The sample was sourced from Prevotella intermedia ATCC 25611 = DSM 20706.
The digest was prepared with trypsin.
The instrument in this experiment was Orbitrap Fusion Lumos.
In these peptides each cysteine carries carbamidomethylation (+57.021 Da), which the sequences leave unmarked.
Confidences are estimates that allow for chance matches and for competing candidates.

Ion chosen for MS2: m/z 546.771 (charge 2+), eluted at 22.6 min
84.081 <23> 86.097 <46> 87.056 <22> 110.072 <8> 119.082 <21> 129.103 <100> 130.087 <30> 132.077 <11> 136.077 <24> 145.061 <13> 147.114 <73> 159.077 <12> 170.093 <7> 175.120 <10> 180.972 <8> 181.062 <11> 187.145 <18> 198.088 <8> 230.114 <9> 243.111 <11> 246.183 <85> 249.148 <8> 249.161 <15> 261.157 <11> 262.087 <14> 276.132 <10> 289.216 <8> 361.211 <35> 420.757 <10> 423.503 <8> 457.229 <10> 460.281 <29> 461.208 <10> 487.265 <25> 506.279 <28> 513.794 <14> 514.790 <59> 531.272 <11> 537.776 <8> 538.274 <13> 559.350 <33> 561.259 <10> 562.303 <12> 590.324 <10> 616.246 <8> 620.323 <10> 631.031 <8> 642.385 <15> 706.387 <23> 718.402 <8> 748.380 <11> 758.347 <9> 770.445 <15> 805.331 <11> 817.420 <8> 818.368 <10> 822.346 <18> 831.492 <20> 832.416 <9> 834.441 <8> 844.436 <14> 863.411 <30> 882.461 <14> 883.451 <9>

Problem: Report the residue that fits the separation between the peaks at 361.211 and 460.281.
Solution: Observed 99.070, residue mass 99.068, matched to valine (V).

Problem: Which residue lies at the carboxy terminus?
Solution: Lysine, K.

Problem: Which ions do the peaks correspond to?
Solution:
immonium K-NH3 84.08
immonium N 87.06
y1-H2O 129.10
y1-NH3 130.09
b2 145.06
y1 147.11
y2 246.18
y3 361.21
y4 460.28
M[Oxidation]VVD internal 461.21
p-H2O 2+ 537.78
y5 559.35
b6-NH3 616.25
y6-CH4SO 642.39
y6 706.39
y7-CH4SO 770.45
y7-NH3 817.42
y7 834.44

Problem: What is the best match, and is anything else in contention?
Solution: GSNQM[Oxidation]VVDVK
Conf.: 99%
Other contenders: none in contention

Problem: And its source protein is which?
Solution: CARDB domain-containing protein (PIOMA14_I_1237, A0A0S3UJS1), residues 469 to 478; the same sequence is also encoded elsewhere (other genes: 10).

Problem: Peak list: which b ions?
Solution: b2.

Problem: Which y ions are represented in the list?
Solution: y1, y2, y3, y4, y5, y6 and y7.

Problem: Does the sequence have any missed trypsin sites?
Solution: Missed cleavages: none.